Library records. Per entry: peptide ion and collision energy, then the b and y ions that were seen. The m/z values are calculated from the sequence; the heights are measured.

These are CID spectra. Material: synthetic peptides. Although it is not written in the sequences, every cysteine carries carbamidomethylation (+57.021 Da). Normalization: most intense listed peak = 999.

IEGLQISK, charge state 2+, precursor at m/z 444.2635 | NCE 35
147.11 | 5 (y1); 234.14 | 24 (y2); 243.13 | 337 (b2); 294.69 | 1 (y5(2+));
300.16 | 22 (b3); 323.20 | 1 (y6(2+)); 347.23 | 23 (y3); 387.72 | 8 (y7(2+));
413.24 | 16 (b4); 475.29 | 47 (y4); 541.30 | 13 (b5); 588.37 | 19 (y5);
645.39 | 999 (y6); 654.38 | 21 (b6); 741.41 | 12 (b7); 774.44 | 133 (y7)

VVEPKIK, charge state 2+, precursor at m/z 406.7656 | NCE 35
147.11 | 20 (y1); 199.14 | 363 (b2); 243.18 | 3 (y4(2+)); 260.20 | 12 (y2);
277.17 | 7 (b5(2+)); 307.70 | 14 (y5(2+)); 328.19 | 92 (b3); 333.71 | 1 (b6(2+));
357.23 | 98 (y6(2+)); 388.29 | 36 (y3); 425.24 | 2 (b4); 485.34 | 411 (y4);
553.33 | 6 (b5); 614.39 | 999 (y5); 666.42 | 49 (b6); 713.46 | 93 (y6)

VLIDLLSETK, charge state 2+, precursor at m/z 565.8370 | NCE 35
213.16 | 271 (b2); 248.16 | 70 (y2); 289.16 | 5 (y5(2+)); 326.24 | 70 (b3);
377.20 | 54 (y3); 403.22 | 5 (y7(2+)); 441.27 | 262 (b4); 459.76 | 299 (y8(2+));
464.24 | 410 (y4); 516.30 | 69 (y9(2+)); 554.35 | 207 (b5); 577.32 | 328 (y5);
667.44 | 236 (b6); 690.40 | 363 (y6); 754.47 | 41 (b7); 805.43 | 551 (y7);
883.51 | 56 (b8); 918.51 | 999 (y8); 984.56 | 40 (b9); 1031.60 | 41 (y9)

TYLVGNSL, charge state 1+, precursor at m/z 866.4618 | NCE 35
265.12 | 140 (b2); 333.18 | 52 (y3); 378.20 | 500 (b3); 390.20 | 71 (y4);
477.27 | 531 (b4); 489.27 | 842 (y5); 534.29 | 176 (b5); 602.35 | 999 (y6);
648.34 | 382 (b6); 735.37 | 696 (b7); 765.41 | 11 (y7)

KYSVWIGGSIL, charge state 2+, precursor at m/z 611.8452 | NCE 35
245.19 | 108 (y2); 292.17 | 41 (b2); 332.22 | 35 (y3); 379.20 | 57 (b3);
389.22 | 30 (b6(2+)); 389.24 | 30 (y4); 417.73 | 5 (b7(2+)); 446.24 | 516 (b8(2+));
446.26 | 516 (y5); 478.27 | 574 (b4); 489.76 | 149 (b9(2+)); 546.30 | 624 (b10(2+));
559.34 | 466 (y6); 664.35 | 381 (b5); 745.42 | 487 (y7); 777.43 | 999 (b6);
834.45 | 107 (b7); 844.49 | 72 (y8); 891.47 | 85 (b8); 931.52 | 33 (y9);
978.50 | 463 (b9); 1091.59 | 370 (b10); 1094.59 | 8 (y10)

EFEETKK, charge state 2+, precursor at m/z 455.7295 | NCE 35
147.11 | 349 (y1); 253.15 | 16 (y4(2+)); 275.21 | 191 (y2); 277.12 | 334 (b2);
317.67 | 58 (y5(2+)); 376.26 | 807 (y3); 391.21 | 999 (y6(2+)); 406.16 | 302 (b3);
505.30 | 865 (y4); 535.20 | 540 (b4); 634.34 | 934 (y5); 636.25 | 158 (b5);
764.35 | 185 (b6); 781.41 | 128 (y6)

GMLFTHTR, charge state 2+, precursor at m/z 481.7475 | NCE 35
175.12 | 47 (y1); 189.07 | 230 (b2); 276.17 | 186 (y2); 302.15 | 268 (b3);
331.17 | 183 (y5(2+)); 344.17 | 5 (b6(2+)); 387.72 | 958 (y6(2+)); 413.23 | 278 (y3);
449.22 | 417 (b4); 453.24 | 136 (y7(2+)); 514.27 | 659 (y4); 550.27 | 58 (b5);
661.34 | 999 (y5); 687.33 | 135 (b6); 774.43 | 364 (y6); 788.38 | 70 (b7)

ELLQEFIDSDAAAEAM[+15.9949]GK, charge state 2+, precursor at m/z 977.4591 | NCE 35
351.17 | 75 (y3); 356.22 | 41 (b3); 422.21 | 203 (y4); 440.20 | 18 (y9(2+));
484.28 | 31 (b4); 541.23 | 16 (y11(2+)); 551.25 | 327 (y5); 597.77 | 26 (y12(2+));
613.32 | 110 (b5); 622.29 | 371 (y6); 671.30 | 24 (y13(2+)); 693.32 | 338 (y7);
760.39 | 230 (b6); 764.36 | 201 (y8); 799.85 | 346 (y15(2+)); 856.40 | 307 (y16(2+));
873.47 | 315 (b7); 879.39 | 232 (y9); 966.42 | 386 (y10); 988.50 | 59 (b8);
1075.53 | 124 (b9); 1081.45 | 999 (y11); 1190.56 | 121 (b10); 1194.53 | 502 (y12);
1261.59 | 150 (b11); 1332.63 | 282 (b12); 1341.60 | 419 (y13); 1403.67 | 181 (b13);
1470.64 | 243 (y14); 1532.71 | 124 (b14); 1598.70 | 32 (y15); 1603.75 | 63 (b15);
1711.78 | 26 (y16); 1750.78 | 41 (b16); 1807.81 | 45 (b17)

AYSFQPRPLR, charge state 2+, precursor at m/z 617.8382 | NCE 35
175.12 | 106 (y1); 235.11 | 382 (b2); 288.20 | 34 (y2); 319.71 | 177 (y5(2+));
322.14 | 292 (b3); 383.74 | 75 (y6(2+)); 385.26 | 727 (y3); 457.27 | 201 (y7(2+));
469.21 | 69 (b4); 500.79 | 545 (y8(2+)); 530.78 | 14 (b9(2+)); 541.36 | 16 (y4);
582.32 | 236 (y9(2+)); 597.27 | 224 (b5); 638.41 | 434 (y5); 694.32 | 23 (b6);
766.47 | 72 (y6); 850.42 | 625 (b7); 913.54 | 53 (y7); 947.47 | 25 (b8);
1000.57 | 77 (y8); 1060.56 | 999 (b9); 1163.63 | 1 (y9)

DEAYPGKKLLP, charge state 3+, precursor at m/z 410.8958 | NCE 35
116.07 | 3 (y1); 229.15 | 20 (y2); 245.08 | 223 (b2); 316.11 | 33 (b3);
328.23 | 7 (y6(2+)); 342.24 | 5 (y3); 376.76 | 168 (y7(2+)); 381.18 | 8 (b7(2+));
445.22 | 5 (b8(2+)); 458.29 | 187 (y8(2+)); 470.33 | 8 (y4); 479.18 | 16 (b4);
493.81 | 999 (y9(2+)); 501.77 | 18 (b9(2+)); 558.31 | 83 (b10(2+)); 558.33 | 83 (y10(2+));
576.23 | 32 (b5); 598.43 | 7 (y5); 633.25 | 3 (b6); 655.45 | 3 (y6);
752.50 | 18 (y7); 761.35 | 1 (b7); 889.44 | 1 (b8); 986.60 | 1 (y9);
1002.53 | 1 (b9)

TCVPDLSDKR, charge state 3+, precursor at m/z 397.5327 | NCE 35
152.11 | 18 (y2(2+)); 175.12 | 24 (y1); 253.14 | 30 (y4(2+)); 262.09 | 252 (b2);
303.21 | 148 (y2); 309.68 | 671 (y5(2+)); 361.15 | 170 (b3); 367.20 | 20 (y6(2+));
415.72 | 672 (y7(2+)); 418.24 | 21 (y3); 458.21 | 7 (b4); 465.26 | 999 (y8(2+));
505.27 | 56 (y4); 508.74 | 5 (b9(2+)); 545.27 | 272 (y9(2+)); 573.23 | 106 (b5);
618.36 | 19 (y5); 686.32 | 11 (b6); 733.38 | 18 (y6); 773.35 | 1 (b7);
830.44 | 28 (y7); 888.38 | 9 (b8)

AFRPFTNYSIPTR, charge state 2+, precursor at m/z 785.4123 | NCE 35
276.17 | 20 (y2); 373.22 | 133 (y3); 375.21 | 240 (b3); 472.27 | 27 (b4);
476.25 | 9 (y8(2+)); 486.30 | 54 (y4); 499.25 | 23 (b8(2+)); 573.34 | 130 (y5);
598.31 | 100 (y10(2+)); 599.31 | 37 (b10(2+)); 619.34 | 20 (b5); 647.83 | 27 (b11(2+));
676.36 | 127 (y11(2+)); 698.36 | 54 (b12(2+)); 720.38 | 113 (b6); 736.40 | 143 (y6);
749.89 | 368 (y12(2+)); 834.43 | 69 (b7); 850.44 | 104 (y7); 951.49 | 163 (y8);
997.49 | 31 (b8); 1084.52 | 105 (b9); 1098.56 | 51 (y9); 1195.61 | 999 (y10);
1197.61 | 452 (b10); 1294.66 | 18 (b11); 1351.71 | 42 (y11); 1395.71 | 89 (b12)